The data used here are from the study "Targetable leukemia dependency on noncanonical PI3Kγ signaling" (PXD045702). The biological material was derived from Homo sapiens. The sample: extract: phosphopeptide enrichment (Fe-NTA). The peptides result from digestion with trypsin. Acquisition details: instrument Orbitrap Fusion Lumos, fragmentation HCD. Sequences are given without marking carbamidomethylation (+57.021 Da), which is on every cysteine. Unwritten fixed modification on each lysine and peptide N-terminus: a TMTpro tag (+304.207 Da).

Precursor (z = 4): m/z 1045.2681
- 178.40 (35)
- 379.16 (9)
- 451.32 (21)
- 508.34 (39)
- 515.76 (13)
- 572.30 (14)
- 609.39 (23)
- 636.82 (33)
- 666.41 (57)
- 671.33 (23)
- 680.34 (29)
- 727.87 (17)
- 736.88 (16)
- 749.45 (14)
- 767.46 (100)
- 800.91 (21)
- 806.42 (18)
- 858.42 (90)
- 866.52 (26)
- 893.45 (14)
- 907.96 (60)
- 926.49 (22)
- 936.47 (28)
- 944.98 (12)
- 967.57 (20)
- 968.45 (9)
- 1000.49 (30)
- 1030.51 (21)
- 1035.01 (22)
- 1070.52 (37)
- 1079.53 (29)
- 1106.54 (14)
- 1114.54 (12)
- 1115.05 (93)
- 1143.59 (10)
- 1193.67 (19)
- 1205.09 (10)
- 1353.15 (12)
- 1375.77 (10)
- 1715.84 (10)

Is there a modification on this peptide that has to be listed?
Yes, it bears phosphorylation on S25.

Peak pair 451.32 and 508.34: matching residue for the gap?
Difference 57.02, in line with glycine (G) (residue mass 57.02).

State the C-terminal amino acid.
That is lysine (K).

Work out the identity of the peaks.
451.32 -> y1 +K, 508.34 -> y2 +G, 609.39 -> y3 +T, 666.41 -> y4 +G, 767.46 -> y5 +T, 866.52 -> y6 +V, 967.57 -> y7 +T, 1193.67 -> y9 +PE, 806.42 -> b5, 893.45 -> b6 +S, 1030.51 -> b7 +H, 515.76 -> b7²⁺, 1143.59 -> b8 +L, 572.30 -> b8²⁺, 636.82 -> b9²⁺ +E, 680.34 -> b10²⁺ +S, 736.88 -> b11²⁺ +L, 800.91 -> b12²⁺ +Q, 1715.84 -> b13 +D, 858.42 -> b13²⁺, 907.96 -> b14²⁺ +V, 936.47 -> b15²⁺ +G, 1000.49 -> b16²⁺ +Q, 1079.53 -> b18²⁺ +SA, 1115.05 -> b19²⁺ +A, 1353.15 -> b23²⁺, 749.45 -> y5-H2O, 1375.77 -> y11-H3PO4, 926.49 -> y15-H3PO4²⁺, 671.33 -> b10-H2O²⁺, 727.87 -> b11-H2O²⁺, 1035.01 -> b17-H2O²⁺, 1070.52 -> b18-H2O²⁺, 1106.54 -> b19-NH3²⁺, 1205.09 -> b21-H2O²⁺

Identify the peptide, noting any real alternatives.
GISEDSHLESLQDVGQSAAPTFMIS(ph)PETVTGTGK
Reliability: very strong

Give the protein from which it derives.
Microtubule-associated protein 4 (MAP4, P27816), residues 600 to 633.